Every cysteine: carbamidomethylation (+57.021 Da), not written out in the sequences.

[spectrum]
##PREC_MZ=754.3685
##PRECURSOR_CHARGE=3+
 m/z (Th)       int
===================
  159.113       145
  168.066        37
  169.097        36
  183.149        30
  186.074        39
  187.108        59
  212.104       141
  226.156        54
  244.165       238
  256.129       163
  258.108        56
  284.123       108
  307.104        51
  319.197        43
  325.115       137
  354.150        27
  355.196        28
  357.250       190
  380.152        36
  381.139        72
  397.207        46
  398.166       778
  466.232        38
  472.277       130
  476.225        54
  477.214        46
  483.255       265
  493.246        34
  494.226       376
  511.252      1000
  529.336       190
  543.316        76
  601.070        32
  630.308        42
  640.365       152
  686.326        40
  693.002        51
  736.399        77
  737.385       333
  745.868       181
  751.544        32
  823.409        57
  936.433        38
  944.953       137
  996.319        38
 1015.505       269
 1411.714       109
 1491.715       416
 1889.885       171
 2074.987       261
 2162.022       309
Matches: {"VSSVNESRQDEEDEKPLATK": "highly likely"}
PTMs: none
Elemental formula: C92H153N27O39
Calculated mass: 2260.0819 Da
Error: +0.8 ppm
Share of listed intensity explained: 20%
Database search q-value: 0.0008
Protein's organism: Nematostella vectensis
Residues whose order the peaks leave open: S3-V4, N5-E6, S7-K15, P16-L17, A18-K20
Annotated peaks:
2162.02,y19
2074.99,y18
529.34,y5
256.13,b3-H2O
159.11,a2
944.95,y16++
187.11,b2
823.41,y14++
319.20,y3
936.43,y16-NH3++
169.10,b2-H2O
355.20,b4-H2O

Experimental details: Derived from Nematostella vectensis. Protein cleavage by trypsin. The peptides were measured on Q Exactive. Peaks come from MaxQuant's processed lists, in which most multiply charged fragments are given as 1+.